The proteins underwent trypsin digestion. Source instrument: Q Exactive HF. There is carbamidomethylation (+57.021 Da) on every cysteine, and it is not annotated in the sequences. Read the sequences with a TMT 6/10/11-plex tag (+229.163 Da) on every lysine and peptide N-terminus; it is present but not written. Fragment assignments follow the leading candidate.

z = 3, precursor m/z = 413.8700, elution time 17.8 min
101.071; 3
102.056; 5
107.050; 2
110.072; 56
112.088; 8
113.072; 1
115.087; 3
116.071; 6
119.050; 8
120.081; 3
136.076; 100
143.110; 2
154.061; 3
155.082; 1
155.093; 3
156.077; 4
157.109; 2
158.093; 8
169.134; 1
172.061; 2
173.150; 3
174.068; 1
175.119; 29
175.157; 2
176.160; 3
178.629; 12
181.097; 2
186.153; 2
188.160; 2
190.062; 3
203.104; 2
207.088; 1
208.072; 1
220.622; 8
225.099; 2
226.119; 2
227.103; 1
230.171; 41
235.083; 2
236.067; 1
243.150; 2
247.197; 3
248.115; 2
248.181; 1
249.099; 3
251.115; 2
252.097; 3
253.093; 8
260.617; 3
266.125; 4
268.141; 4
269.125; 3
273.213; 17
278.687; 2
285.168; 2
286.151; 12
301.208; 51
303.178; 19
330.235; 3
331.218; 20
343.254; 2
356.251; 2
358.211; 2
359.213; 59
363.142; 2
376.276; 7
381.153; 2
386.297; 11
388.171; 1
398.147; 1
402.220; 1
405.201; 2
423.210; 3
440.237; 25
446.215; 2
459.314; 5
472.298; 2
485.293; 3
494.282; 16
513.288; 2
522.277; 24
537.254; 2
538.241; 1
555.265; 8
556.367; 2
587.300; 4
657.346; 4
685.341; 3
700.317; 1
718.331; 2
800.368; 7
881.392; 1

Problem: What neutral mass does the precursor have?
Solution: The neutral mass is 1238.588 Da, from (m/z − 1.00728) × 3.

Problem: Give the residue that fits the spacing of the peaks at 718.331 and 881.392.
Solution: Delta = 163.061; match: tyrosine (Y) (residue mass 163.063).

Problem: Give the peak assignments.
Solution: imm Y = 136.076, b1 = 359.213, imm H = 110.072, tag ion = 230.171, y1 = 175.119, y3 = 440.237, b2 = 522.277, a1 = 331.218, y2 = 303.178, a2 = 494.282, y2-NH3 = 286.151, y4 = 555.265, y3++ = 220.622, imm R-NH3 = 112.088, y1-NH3 = 158.093, int DH = 253.093, b4 = 800.368, imm E = 102.056, a3 = 657.346, int HQ = 266.125, b3 = 685.341, imm Q = 101.071, y3-NH3 = 423.210, y5 = 718.331, y1-H2O = 157.109, y4-H2O = 537.254, int DH-CO = 225.099, int DHQ = 381.153, y2-H2O = 285.168, y6 = 881.392, y4-NH3 = 538.241, y5-H2O = 700.317

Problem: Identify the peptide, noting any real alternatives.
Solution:
- EYYDHQR: 99%

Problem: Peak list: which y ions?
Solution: y1, y2, y3, y4, y5 and y6.

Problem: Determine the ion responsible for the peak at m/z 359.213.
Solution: The peak at m/z 359.213 is the ion b1, which here means the first residue (E), charge 1+.